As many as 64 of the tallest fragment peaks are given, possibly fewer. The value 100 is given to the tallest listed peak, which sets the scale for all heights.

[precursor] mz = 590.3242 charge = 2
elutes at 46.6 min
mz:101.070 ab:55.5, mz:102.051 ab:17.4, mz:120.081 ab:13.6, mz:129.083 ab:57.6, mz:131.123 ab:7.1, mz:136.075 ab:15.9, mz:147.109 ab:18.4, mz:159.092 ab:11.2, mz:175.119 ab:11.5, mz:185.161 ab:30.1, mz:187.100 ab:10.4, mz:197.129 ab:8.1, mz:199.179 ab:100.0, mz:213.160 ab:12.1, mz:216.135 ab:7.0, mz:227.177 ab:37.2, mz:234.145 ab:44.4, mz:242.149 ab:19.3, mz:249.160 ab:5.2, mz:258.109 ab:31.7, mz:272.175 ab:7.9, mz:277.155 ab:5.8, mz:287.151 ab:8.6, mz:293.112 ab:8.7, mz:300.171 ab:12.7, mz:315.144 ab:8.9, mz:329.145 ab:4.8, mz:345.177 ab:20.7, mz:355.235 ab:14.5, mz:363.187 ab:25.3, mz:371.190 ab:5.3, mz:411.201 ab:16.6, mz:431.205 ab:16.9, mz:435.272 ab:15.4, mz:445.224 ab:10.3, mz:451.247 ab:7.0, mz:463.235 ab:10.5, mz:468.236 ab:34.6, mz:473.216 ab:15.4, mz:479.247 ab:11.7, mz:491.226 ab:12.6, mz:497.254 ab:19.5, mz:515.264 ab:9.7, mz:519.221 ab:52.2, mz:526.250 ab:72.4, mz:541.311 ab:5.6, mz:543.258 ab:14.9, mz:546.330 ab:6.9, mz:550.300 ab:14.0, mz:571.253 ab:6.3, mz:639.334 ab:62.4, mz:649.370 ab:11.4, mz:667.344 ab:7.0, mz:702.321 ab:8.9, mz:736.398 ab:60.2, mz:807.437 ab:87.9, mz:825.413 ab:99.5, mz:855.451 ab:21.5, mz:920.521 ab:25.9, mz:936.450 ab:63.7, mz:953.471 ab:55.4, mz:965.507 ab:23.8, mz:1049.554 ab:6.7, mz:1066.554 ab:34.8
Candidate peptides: {"ILQWLYESK": "99%"}
Modified residues: none | Formula: C57H86N12O15 | Calculated monoisotopic mass: 1178.6336 Da | Error: +0.2 ppm | Bond coverage: 7 of 8 | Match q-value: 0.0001 | Neutral mass: 1178.634 Da
Explained peaks:
  101.070 imm(Q)
  136.075 imm(Y)
  159.092 imm(W)
  199.179 a2
  216.135 y2-H2O
  227.177 b2
  234.145 y2
  242.149 int. LQ
  249.160 int. LY-CO
  272.175 int. WL-CO
  277.155 int. LY
  287.151 int. QW-CO
  293.112 int. YE
  300.171 int. WL
  315.144 int. QW
  345.177 y3-H2O
  355.235 b3
  363.187 y3
  463.235 int. WLY
  468.236 y7-H2O++
  526.250 y4
  541.311 b4
  639.334 y5
  825.413 y6
  936.450 y7-NH3
  953.471 y7
  1066.554 y8

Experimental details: Protease for the digest: trypsin.